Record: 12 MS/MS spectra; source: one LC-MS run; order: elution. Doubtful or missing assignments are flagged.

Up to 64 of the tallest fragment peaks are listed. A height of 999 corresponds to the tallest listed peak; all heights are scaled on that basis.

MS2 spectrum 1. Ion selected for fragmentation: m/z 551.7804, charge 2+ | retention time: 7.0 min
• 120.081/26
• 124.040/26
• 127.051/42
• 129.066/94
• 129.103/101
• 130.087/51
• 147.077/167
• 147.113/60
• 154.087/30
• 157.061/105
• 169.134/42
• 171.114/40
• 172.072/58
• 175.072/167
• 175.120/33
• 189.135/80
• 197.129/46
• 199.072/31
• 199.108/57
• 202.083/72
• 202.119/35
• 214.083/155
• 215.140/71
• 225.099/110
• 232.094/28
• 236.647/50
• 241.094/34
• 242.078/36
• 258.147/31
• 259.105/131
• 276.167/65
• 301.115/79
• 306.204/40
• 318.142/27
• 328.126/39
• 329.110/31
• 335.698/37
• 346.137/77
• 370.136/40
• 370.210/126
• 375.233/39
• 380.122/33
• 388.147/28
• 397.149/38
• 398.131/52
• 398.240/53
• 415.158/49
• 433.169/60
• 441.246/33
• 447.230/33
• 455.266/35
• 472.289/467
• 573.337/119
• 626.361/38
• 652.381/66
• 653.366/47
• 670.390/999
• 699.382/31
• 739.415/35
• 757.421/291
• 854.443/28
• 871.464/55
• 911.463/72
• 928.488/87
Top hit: SSGNSPTPVSR(me) (0.90)
From protein: BAG family molecular chaperone regulator 4 (BAG4, O95429)
Assignments:
147.077  a2+
157.061  b2-H2O+
169.134  int. PV-CO
171.114  int. PT-CO
172.072  int. GN
175.072  b2+
189.135  y1+
197.129  int. PV
199.108  int. PT
202.083  int. NS
214.083  b3-H2O+
232.094  b3+
241.094  int. SGN-H2O
259.105  int. SGN
276.167  y2+
318.142  a4+
328.126  b4-H2O+
329.110  b4-NH3+
335.698  y6++
346.137  b4+
370.210  y7-H2O++
375.233  y3+
415.158  b5-H2O+
433.169  b5+
455.266  y4-NH3+
472.289  y4+
573.337  y5+
652.381  y6-H2O+
653.366  y6-NH3+
670.390  y6+
739.415  y7-H2O+
757.421  y7+
854.443  y8-NH3+
871.464  y8+
911.463  y9-NH3+
928.488  y9+

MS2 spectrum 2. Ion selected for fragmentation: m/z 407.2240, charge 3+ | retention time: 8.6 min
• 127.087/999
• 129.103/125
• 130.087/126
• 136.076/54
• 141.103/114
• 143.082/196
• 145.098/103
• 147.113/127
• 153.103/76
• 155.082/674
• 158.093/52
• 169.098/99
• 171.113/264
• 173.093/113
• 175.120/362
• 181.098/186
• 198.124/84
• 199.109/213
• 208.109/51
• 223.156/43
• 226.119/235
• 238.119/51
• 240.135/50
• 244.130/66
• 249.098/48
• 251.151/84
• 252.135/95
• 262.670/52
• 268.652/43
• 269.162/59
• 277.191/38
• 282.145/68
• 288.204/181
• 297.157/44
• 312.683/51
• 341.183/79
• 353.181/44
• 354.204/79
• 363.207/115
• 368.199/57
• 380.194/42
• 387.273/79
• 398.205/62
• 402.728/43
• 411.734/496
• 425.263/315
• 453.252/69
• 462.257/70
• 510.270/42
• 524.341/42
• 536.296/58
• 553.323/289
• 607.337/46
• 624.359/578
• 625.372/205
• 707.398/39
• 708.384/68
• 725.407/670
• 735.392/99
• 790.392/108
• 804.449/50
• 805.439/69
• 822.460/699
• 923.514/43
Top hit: GPAATPTAQHLR (0.99)
From protein: Transcriptional coactivator YAP1 (YAP1, P46937) | Specificity: one end was not made by the enzyme
Assignments:
127.087  a2+
141.103  int. PA-CO
143.082  int. AA
145.098  int. AT-CO
155.082  b2+
158.093  y1-NH3+
169.098  int. PA
171.113  int. TP-CO
173.093  int. AT
175.120  y1+
181.098  int. TP-H2O
198.124  a3+
199.109  int. TP
208.109  b3-H2O+
223.156  int. HL-CO
226.119  b3+
240.135  int. PAA
244.130  int. AAT
251.151  int. HL
268.652  y4-NH3++
269.162  a4+
288.204  y2+
297.157  b4+
312.683  y5++
341.183  int. PAAT
354.204  y6-H2O++
363.207  y6++
380.194  b5-H2O+
398.205  b5+
402.728  y7-H2O++
411.734  y7++
425.263  y3+
453.252  y8-H2O++
462.257  y8++
536.296  y4-NH3+
553.323  y4+
607.337  y5-NH3+
624.359  y5+
707.398  y6-H2O+
708.384  y6-NH3+
725.407  y6+
804.449  y7-H2O+
805.439  y7-NH3+
822.460  y7+
923.514  y8+

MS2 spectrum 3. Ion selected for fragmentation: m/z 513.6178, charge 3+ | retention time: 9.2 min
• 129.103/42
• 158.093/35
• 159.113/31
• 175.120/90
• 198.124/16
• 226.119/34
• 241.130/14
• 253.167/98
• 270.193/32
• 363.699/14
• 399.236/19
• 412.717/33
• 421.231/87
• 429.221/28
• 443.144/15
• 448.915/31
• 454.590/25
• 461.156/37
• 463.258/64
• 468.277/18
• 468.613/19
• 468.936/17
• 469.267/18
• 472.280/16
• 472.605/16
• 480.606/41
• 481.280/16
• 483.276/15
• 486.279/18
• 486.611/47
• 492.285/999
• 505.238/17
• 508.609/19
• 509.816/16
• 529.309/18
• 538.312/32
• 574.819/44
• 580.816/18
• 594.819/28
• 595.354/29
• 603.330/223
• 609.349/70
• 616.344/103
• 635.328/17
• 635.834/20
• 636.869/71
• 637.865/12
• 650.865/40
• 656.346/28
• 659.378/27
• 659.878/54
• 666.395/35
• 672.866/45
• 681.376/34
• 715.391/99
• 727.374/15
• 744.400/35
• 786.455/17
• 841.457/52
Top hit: LRGPGGPR(me2)GGLGGGM(ox)R (0.35)
Assignments:
158.093  y1-NH3+
175.120  y1+
253.167  b2-NH3+
270.193  b2+
429.221  y5-CH4SO+
492.285  parent-CH4SO+++
538.312  b6+
603.330  y14-CH4SO++
609.349  b14++
635.328  y14++
635.834  y14++ isotope
656.346  y8-CH4SO+

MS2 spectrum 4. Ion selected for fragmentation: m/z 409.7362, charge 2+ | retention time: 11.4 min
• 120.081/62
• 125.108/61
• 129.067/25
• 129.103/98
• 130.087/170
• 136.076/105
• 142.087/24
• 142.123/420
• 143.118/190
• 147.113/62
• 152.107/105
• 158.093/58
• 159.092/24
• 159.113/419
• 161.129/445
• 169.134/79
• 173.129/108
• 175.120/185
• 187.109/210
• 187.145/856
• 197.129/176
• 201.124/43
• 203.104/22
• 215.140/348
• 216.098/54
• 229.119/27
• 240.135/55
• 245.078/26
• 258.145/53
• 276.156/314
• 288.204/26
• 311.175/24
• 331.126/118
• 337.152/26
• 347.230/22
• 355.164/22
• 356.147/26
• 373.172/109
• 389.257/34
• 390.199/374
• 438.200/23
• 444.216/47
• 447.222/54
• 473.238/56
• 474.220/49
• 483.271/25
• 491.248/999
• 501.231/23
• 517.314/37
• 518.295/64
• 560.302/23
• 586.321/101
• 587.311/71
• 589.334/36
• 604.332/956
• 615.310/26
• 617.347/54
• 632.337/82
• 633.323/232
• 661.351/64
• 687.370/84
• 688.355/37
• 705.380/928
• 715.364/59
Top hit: no peptide assigned

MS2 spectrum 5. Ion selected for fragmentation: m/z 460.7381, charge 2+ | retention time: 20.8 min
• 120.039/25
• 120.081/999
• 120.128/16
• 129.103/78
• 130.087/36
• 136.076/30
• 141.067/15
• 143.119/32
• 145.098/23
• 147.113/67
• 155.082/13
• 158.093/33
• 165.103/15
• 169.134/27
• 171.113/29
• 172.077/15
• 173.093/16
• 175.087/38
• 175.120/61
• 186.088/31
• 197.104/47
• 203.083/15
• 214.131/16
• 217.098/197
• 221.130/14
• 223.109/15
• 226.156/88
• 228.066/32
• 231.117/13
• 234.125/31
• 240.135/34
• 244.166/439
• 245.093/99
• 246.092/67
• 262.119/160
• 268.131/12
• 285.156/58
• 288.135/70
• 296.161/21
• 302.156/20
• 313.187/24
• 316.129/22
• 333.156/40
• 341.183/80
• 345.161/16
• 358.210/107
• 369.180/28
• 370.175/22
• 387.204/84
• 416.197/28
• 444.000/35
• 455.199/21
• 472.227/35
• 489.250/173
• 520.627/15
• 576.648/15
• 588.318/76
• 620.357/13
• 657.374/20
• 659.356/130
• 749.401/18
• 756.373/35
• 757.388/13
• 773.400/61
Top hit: FNAVMNPK (0.99)
From protein: Transcriptional coactivator YAP1 (YAP1, P46937) | Specificity: one end was not made by the enzyme
Assignments:
120.081  imm F
129.103  y1-H2O+
130.087  y1-NH3+
143.119  int. AV-CO
147.113  y1+
158.093  int. NA-CO
171.113  int. AV
186.088  int. NA
226.156  y2-H2O+
231.117  int. VM
234.125  a2+
244.166  y2+
245.093  b2-NH3+
246.092  int. MN
262.119  b2+
285.156  int. NAV
302.156  int. AVM
316.129  b3-NH3+
333.156  b3+
341.183  y3-NH3+
345.161  int. VMN
358.210  y3+
387.204  y7++
416.197  int. NAVM
472.227  y4-NH3+
489.250  y4+
588.318  y5+
659.356  y6+
756.373  y7-NH3+
773.400  y7+

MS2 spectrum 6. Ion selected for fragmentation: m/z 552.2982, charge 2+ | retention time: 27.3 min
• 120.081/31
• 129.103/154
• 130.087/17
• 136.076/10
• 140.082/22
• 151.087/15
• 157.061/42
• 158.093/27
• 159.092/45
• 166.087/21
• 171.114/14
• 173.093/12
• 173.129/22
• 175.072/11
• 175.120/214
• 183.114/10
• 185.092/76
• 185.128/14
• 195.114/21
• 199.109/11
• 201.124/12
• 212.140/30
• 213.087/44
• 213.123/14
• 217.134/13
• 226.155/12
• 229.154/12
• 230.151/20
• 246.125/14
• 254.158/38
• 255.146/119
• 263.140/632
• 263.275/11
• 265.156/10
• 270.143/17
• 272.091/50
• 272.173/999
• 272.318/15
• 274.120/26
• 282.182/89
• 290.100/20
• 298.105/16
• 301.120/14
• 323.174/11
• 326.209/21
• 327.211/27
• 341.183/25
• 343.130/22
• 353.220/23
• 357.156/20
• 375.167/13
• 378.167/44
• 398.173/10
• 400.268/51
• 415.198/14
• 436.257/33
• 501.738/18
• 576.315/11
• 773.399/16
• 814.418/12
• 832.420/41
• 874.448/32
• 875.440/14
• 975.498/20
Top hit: KTTSWLDPR (0.99)
Specificity: one end was not made by the enzyme
Assignments:
158.093  y1-NH3+
159.092  imm W
175.120  y1+
185.092  int. DP-CO
212.140  b2-H2O+
213.087  int. DP
213.123  b2-NH3+
230.151  b2+
246.125  int. SW-CO
255.146  y2-NH3+
272.173  y2+
274.120  int. SW
357.156  int. TSW-H2O
375.167  int. TSW
415.198  int. WLD
773.399  y6+
814.418  b7-H2O+
832.420  b7+
874.448  y7+
975.498  y8+

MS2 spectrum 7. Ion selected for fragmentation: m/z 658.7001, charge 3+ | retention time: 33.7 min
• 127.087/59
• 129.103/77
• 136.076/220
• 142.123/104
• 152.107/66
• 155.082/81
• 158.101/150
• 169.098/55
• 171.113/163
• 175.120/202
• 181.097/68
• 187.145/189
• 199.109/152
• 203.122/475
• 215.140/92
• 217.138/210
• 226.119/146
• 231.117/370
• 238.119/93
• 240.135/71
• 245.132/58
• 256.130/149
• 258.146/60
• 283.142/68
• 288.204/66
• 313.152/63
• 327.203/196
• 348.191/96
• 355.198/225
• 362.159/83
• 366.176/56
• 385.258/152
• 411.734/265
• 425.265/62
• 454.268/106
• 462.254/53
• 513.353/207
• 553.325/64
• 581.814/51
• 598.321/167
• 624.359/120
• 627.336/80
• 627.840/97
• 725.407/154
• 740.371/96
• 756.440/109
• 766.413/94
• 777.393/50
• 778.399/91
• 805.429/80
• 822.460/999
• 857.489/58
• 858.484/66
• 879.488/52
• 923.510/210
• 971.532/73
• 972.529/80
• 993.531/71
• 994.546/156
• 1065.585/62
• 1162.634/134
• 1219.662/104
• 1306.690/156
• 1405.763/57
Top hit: LTPTGVVSGPAATPTAQHLR (0.99)
From protein: Transcriptional coactivator YAP1 (YAP1, P46937) | Specificity: one end was not made by the enzyme
Assignments:
175.120  y1+
187.145  a2+
215.140  b2+
226.119  int. GPA
238.119  int. PTG-H2O
240.135  int. PAA
256.130  int. PTG
258.146  int. TGV
288.204  y2+
313.152  int. SGPA
355.198  int. PTGV
411.734  y7++
425.265  y3+
454.268  int. PTGVV
462.254  y8++
553.325  y4+
624.359  y5+
725.407  y6+
805.429  y7-NH3+
822.460  y7+
923.510  y8+
994.546  y9+
1065.585  y10+
1162.634  y11+
1219.662  y12+
1306.690  y13+
1405.763  y14+

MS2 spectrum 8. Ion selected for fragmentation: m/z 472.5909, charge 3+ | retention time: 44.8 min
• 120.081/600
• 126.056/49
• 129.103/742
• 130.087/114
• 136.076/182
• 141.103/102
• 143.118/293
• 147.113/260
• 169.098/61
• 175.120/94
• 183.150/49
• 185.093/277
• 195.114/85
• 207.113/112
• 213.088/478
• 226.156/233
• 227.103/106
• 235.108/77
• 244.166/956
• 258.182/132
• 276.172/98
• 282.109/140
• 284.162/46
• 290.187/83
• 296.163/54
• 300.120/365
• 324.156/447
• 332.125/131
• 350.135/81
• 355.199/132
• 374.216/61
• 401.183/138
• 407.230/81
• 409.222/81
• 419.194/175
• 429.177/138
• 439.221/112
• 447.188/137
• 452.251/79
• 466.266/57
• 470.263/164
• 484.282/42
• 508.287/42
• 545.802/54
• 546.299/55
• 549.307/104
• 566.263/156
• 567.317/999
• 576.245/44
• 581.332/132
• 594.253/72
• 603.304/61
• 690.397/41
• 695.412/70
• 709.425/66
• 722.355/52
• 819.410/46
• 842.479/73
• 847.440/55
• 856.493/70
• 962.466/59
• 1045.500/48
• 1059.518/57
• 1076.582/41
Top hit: LPDSFFK(me)PPEPK (0.50) / LPD(me)SFFKPPEPK (0.35)
From protein: Transcriptional coactivator YAP1 (YAP1, P46937)
Assignments, taking the likeliest candidate:
120.081  imm F
129.103  y1-H2O+
130.087  y1-NH3+
147.113  y1+
183.150  a2+
226.156  y2-H2O+
244.166  y2+
282.109  int. PDS-H2O
284.162  y5++
300.120  int. PDS
324.156  int. PPE
332.125  int. DSF-H2O
350.135  int. DSF
355.199  y3-H2O+
447.188  int. PDSF
452.251  y4-H2O+
466.266  int. K(me)PPE
470.263  y4+
545.802  y9++
546.299  y9++ isotope
549.307  y5-H2O+
567.317  y5+
594.253  int. PDSFF
709.425  y6+
856.493  y7+

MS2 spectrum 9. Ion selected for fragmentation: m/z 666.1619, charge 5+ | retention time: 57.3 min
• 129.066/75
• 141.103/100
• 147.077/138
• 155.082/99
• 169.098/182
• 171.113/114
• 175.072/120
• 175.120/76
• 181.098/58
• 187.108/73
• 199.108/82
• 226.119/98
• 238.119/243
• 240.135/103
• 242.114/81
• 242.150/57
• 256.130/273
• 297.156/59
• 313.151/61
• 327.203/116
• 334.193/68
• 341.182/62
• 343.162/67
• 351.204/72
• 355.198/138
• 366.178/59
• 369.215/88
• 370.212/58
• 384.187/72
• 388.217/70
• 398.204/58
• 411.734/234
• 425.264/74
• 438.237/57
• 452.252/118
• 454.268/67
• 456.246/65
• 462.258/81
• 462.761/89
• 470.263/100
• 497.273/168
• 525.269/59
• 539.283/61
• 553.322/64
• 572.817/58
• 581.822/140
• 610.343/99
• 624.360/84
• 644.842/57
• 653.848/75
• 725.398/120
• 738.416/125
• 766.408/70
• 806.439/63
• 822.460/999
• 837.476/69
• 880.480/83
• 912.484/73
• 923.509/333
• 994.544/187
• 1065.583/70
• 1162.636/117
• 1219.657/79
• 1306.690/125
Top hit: SSPASLQLGAVSPGTLTPTGVVSGPAATPTAQHLR (0.90)
From protein: Transcriptional coactivator YAP1 (YAP1, P46937) | Specificity: one end was not made by the enzyme
Assignments:
129.066  int. GA
141.103  int. PA-CO
147.077  a2+
155.082  int. PG
169.098  int. PA
171.113  int. LG
175.072  b2+
175.120  y1+
181.098  int. TP-H2O
187.108  int. VS
199.108  int. TP
226.119  int. GPA
238.119  int. SPA-H2O
240.135  int. PAA
242.114  int. SPG
242.150  int. LQ
256.130  int. SPA
297.156  int. GPAA
313.151  int. SGPA
341.182  int. VSPG
343.162  b4+
355.198  int. AVSP
369.215  int. PASL
370.212  int. QLGA
388.217  y11+++
398.204  int. PTAQ
411.734  y7++
425.264  y3+
438.237  int. PAATP
454.268  int. PTGVV
462.258  y8++
462.761  y8++ isotope
470.263  int. PGTLT
497.273  int. PASLQ
525.269  b6-H2O+
539.283  int. PAATPT
553.322  y4+
572.817  y11-H2O++
581.822  y11++
624.360  y5+
644.842  y13-H2O++
653.848  y13++
766.408  b8-H2O+
822.460  y7+
880.480  y18++
912.484  b10+
923.509  y8+
994.544  y9+
1065.583  y10+
1162.636  y11+
1219.657  y12+
1306.690  y13+

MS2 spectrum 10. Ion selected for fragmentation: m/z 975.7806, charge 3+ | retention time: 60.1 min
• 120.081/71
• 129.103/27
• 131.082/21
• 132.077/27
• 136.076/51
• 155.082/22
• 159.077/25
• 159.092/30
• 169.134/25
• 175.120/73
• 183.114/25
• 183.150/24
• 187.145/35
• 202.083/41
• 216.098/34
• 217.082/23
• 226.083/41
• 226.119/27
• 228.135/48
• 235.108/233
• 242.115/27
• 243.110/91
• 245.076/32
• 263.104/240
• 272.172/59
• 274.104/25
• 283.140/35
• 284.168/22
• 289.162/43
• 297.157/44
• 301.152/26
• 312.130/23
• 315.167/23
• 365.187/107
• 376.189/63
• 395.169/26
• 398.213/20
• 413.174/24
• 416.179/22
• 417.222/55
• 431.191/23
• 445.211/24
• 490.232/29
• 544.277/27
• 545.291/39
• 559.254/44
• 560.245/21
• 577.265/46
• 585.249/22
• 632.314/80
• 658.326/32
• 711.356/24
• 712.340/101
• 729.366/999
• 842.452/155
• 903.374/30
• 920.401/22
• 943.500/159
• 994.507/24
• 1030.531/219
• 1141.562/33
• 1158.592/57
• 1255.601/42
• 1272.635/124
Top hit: DFLNSVDEMDTGDTINQSTLPSQQNR (0.99)
From protein: Transcriptional coactivator YAP1 (YAP1, P46937) | Specificity: one end was not made by the enzyme
Assignments:
120.081  imm F
131.082  int. TG-CO
159.077  int. TG
175.120  y1+
202.083  int. NS
216.098  int. QS
217.082  int. DT
228.135  int. LN
235.108  a2+
243.110  int. NQ
245.076  int. DE
263.104  b2+
274.104  int. DTG
283.140  int. NSV-H2O
289.162  y2+
297.157  int. LNS-H2O
301.152  int. NSV
315.167  int. LNS
365.187  y6++
376.189  b3+
416.179  int. NSVD
417.222  y3+
431.191  int. NQST
490.232  b4+
559.254  b5-H2O+
577.265  b5+
632.314  y5+
658.326  b6-H2O+
711.356  y6-H2O+
712.340  y6-NH3+
729.366  y6+
842.452  y7+
903.374  b8-NH3+
920.401  b8+
943.500  y8+
1030.531  y9+
1141.562  y10-NH3+
1158.592  y10+
1255.601  y11-NH3+
1272.635  y11+

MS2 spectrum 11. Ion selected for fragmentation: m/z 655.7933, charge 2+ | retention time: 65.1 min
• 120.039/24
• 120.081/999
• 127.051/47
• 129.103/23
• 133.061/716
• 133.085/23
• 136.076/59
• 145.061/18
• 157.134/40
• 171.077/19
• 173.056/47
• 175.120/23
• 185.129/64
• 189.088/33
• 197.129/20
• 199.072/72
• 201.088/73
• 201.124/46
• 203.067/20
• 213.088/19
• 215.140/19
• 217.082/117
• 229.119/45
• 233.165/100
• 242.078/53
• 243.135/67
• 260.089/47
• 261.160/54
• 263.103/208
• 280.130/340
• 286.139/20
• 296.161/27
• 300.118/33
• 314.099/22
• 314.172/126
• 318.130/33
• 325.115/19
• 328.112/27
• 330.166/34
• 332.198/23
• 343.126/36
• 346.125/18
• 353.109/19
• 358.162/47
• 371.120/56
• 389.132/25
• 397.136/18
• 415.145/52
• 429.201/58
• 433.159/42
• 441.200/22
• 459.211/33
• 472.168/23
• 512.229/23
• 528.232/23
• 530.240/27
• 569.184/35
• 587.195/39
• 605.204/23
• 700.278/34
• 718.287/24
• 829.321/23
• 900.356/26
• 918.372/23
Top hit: GDSETDLEALFN (0.99)
From protein: Transcriptional coactivator YAP1 (YAP1, P46937) | Specificity: one end was not made by the enzyme
Assignments:
120.081  imm F
133.061  y1+
145.061  a2+
157.134  int. AL-CO
173.056  b2+
185.129  int. AL
189.088  int. SE-CO
199.072  int. SE-H2O
201.088  int. EA
201.124  int. DL-CO
203.067  int. DS
215.140  int. LE-CO
217.082  int. SE
229.119  int. DL
233.165  int. LF-CO
242.078  b3-H2O+
243.135  int. LE
260.089  b3+
261.160  int. LF
263.103  y2-NH3+
280.130  y2+
296.161  int. LEA-H2O
300.118  int. SET-H2O
314.172  int. LEA
318.130  int. SET
330.166  int. TDL
332.198  int. ALF
346.125  int. ETD
358.162  int. DLE
371.120  b4-H2O+
389.132  b4+
429.201  int. DLEA
433.159  int. DSET
459.211  int. ETDL
472.168  b5-H2O+
587.195  b6-H2O+
605.204  b6+
700.278  b7-H2O+
718.287  b7+
829.321  b8-H2O+
900.356  b9-H2O+
918.372  b9+

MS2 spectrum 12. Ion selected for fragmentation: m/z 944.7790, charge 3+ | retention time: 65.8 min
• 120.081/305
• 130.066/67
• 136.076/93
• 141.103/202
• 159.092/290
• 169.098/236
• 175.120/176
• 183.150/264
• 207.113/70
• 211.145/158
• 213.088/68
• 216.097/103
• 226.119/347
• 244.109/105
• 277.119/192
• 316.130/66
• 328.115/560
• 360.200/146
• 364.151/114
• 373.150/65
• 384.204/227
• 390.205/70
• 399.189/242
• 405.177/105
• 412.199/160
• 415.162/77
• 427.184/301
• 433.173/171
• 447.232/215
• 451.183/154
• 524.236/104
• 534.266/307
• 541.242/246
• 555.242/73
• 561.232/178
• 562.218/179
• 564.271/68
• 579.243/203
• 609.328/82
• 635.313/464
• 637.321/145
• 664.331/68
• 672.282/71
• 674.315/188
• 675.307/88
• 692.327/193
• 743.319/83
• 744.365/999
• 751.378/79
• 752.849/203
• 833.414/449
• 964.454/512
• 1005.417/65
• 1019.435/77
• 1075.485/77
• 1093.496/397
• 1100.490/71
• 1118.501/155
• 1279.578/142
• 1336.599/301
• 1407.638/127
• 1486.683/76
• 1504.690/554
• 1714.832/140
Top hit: no peptide assigned

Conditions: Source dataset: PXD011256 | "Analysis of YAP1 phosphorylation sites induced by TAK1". Organism(s): Homo sapiens. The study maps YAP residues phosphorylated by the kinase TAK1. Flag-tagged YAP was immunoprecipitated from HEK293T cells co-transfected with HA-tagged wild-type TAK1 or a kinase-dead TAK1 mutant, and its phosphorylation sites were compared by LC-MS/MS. Conditions of this sample: strain: HEK293T; material: cells; genotype: Flag-YAP with HA-TAK1 kinase-dead overexpression; extract: anti-Flag immunoprecipitate (YAP). Proteins were cut into peptides with trypsin. Data were collected with HCD fragmentation on LTQ Orbitrap Elite.